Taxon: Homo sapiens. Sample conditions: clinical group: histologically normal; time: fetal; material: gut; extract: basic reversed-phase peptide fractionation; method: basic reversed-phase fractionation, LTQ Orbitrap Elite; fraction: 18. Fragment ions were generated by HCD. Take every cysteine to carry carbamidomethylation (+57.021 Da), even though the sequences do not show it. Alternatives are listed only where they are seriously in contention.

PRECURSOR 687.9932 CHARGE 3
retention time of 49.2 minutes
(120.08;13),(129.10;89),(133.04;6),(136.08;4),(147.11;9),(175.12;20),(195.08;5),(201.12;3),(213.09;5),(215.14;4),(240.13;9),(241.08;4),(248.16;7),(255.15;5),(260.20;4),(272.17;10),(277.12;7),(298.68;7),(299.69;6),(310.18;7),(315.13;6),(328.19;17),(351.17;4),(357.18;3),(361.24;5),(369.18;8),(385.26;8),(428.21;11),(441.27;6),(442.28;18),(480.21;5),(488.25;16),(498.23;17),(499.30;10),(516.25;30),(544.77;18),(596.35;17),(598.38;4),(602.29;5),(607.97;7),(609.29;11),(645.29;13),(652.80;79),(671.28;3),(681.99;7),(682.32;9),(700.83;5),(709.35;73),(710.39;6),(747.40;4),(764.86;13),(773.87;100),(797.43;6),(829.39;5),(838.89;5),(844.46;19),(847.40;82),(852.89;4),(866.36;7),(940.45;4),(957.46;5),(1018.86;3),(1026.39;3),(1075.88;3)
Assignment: (pyro)-QEKFELSENCSERPGLR
Estimated confidence: 99%
Runners-up: nothing close
Modified residues: cyclisation to pyroglutamate on the N-terminus | Precursor error: -0.4 ppm | Matched intensity: 66% | Source protein: Dynactin subunit 1 (DCTN1, Q14203) | Species: Homo sapiens | Precursor neutral mass: 2060.958 Da
Marked peaks: 120.08 imm(F), 133.04 imm(C(cam)), 175.12 y1+, 201.12 int LS, 213.09 a2+, 241.08 b2+, 277.12 int FE, 299.69 y5++, 351.17 b3-H2O+, 369.18 b3+, 442.28 y4+, 488.25 a4+, 498.23 b4-H2O+, 516.25 b4+, 544.77 y9++, 598.38 y5+, 607.97 y15+++, 609.29 y10++, 645.29 b5+, 652.80 y11++, 681.99 parent-H2O+++, 682.32 parent-NH3+++, 700.83 y12-NH3++, 709.35 y12++, 710.39 y6-NH3+, 764.86 y13-H2O++, 773.87 y13++, 797.43 y7-NH3+, 838.89 y14-NH3++, 847.40 y14++, 957.46 y8-NH3+